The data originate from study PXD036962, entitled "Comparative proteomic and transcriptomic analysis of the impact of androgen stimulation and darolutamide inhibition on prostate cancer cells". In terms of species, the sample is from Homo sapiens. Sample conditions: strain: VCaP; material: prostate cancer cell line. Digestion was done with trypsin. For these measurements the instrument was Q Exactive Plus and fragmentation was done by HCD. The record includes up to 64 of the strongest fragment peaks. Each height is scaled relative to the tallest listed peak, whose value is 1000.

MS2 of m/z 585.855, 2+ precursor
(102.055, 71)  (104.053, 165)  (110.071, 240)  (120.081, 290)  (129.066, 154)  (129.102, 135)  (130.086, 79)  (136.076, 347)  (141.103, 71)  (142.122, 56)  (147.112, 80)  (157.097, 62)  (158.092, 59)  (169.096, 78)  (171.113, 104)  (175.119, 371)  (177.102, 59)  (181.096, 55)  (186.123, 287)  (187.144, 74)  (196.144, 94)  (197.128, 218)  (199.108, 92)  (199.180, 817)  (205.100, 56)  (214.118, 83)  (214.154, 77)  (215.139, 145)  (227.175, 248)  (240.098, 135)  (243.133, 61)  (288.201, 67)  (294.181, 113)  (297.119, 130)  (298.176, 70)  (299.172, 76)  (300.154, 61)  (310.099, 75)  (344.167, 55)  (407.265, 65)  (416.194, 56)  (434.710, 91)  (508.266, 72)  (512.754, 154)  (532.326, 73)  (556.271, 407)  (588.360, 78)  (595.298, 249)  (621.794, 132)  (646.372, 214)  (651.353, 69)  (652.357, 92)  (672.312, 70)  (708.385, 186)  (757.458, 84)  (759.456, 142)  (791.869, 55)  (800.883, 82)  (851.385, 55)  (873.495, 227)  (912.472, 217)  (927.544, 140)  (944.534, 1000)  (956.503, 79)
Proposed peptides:
  LIANLNMLLR: 99%
Monoisotopic mass: 1169.6954 Da
Matched intensity: 36%
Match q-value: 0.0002
Protein's organism: Homo sapiens
Precursor neutral mass: 1169.695 Da
Order taken from the database: M7-L8
Fragment assignments:
imm(M) 104.053
y1-NH3 158.092
y1 175.119
a2 199.180
b2 227.175
y2 288.201
internal-IAN 299.172
y4 532.326
y5 646.372
y6 759.456
y7 873.495
y8 944.534
Probably mixed in: EQGFLSFWR (2+, m/z 585.29): y3 508.266, y4 595.298, y5 708.385, y7 912.472